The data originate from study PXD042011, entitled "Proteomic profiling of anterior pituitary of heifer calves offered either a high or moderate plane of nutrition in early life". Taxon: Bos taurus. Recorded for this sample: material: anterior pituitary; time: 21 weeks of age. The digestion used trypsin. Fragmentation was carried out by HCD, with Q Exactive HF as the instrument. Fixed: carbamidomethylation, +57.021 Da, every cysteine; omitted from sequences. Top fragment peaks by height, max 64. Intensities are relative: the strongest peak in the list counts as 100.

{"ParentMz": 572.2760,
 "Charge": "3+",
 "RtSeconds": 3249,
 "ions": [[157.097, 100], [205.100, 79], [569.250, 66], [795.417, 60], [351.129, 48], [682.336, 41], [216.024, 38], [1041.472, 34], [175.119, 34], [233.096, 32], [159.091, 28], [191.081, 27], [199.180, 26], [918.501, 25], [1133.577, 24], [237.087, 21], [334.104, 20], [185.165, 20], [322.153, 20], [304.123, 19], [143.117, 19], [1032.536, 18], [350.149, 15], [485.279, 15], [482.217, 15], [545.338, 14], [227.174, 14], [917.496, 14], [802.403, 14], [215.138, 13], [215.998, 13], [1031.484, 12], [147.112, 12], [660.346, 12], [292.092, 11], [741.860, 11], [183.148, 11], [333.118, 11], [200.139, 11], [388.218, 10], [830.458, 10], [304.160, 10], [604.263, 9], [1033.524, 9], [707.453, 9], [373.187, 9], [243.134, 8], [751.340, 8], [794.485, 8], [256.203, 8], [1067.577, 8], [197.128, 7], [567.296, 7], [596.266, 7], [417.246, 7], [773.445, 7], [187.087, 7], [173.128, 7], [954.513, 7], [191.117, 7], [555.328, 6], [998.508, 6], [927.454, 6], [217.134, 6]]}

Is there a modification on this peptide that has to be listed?
No reportable modification.

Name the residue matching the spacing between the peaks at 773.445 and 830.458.
A gap of 57.013 fits glycine (G), residue mass 57.021.

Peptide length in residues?
Residues: 14.

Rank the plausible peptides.
TMYWTDSGLDKIER [very strong]

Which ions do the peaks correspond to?
159.091 [immonium W], 175.119 [y_1], 205.100 [a_2], 233.096 [b_2], 304.160 [y_2], 417.246 [y_3], 545.338 [y_4], 567.296 [y_10++], 660.346 [y_11++], 741.860 [y_12++], 773.445 [y_6], 830.458 [y_7], 917.496 [y_8], 1032.536 [y_9], 1133.577 [y_10]

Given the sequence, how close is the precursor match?
Calculated m/z 572.2750 implies an error of +1.7 ppm.

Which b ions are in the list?
b2.

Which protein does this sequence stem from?
Nidogen-2 (NID2, A7E306), residues 1130 to 1143.

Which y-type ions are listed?
y1, y2, y3, y4, y6, y7, y8, y9, y10, y11 and y12.